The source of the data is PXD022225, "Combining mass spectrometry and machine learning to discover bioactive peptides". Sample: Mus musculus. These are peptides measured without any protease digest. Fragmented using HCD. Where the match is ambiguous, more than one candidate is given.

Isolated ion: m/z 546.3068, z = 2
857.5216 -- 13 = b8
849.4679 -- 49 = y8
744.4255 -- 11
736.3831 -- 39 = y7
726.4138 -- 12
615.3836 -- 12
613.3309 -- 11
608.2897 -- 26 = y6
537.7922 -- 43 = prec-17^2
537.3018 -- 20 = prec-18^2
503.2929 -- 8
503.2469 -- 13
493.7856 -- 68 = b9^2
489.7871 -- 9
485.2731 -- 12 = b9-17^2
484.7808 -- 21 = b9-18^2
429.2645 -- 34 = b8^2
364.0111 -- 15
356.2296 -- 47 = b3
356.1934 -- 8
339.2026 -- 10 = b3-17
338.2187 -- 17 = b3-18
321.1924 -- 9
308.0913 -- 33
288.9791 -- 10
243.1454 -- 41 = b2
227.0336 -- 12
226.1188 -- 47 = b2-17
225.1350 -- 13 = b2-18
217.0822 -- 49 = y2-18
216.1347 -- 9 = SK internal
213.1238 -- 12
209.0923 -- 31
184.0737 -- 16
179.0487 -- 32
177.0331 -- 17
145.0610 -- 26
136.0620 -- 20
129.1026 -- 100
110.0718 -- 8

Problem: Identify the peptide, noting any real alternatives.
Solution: {"NKLKGTSKES": "very strong"}

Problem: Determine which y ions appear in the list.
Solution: y6, y7 and y8.

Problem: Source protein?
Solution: Acyl-CoA-binding protein (Dbi, P31786), residues 60 to 69.

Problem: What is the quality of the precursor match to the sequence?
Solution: The error is +0.7 ppm, given a calculated m/z of 546.3064.